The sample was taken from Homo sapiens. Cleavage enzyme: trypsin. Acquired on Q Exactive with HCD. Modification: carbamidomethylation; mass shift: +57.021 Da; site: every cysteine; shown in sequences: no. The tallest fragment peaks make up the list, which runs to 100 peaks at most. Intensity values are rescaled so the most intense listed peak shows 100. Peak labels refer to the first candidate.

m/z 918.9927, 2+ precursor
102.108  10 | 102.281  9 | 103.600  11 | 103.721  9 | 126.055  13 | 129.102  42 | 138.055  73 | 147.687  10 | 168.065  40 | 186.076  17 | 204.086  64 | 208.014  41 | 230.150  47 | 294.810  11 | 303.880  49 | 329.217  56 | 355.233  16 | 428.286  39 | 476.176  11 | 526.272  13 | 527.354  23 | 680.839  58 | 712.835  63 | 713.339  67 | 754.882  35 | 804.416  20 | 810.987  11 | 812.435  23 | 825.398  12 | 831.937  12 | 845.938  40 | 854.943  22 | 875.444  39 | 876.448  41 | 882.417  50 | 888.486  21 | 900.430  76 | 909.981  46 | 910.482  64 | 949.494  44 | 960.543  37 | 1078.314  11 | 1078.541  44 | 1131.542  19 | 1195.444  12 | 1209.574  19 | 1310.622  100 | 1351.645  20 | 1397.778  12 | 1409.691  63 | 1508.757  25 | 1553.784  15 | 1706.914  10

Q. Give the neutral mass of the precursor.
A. (m/z − 1.00728) × 2 = 1835.971 Da.

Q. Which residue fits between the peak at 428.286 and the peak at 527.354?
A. The match is valine (V): gap 99.068, residue mass 99.068.

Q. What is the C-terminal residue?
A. The residue is lysine (K).

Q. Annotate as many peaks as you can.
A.
129.102 y1-H2O
230.150 b2
329.217 b3
428.286 b4
526.272 y5
527.354 b5
754.882 y14^2
804.416 y15^2
812.435 y8
845.938 b16^2
888.486 b8
909.981 p-H2O^2
910.482 p-NH3^2
949.494 y9
1078.541 y10
1209.574 y11
1310.622 y12
1409.691 y13
1508.757 y14

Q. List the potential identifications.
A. TKVVVTMEHSAKGNAHK [very high, 99%]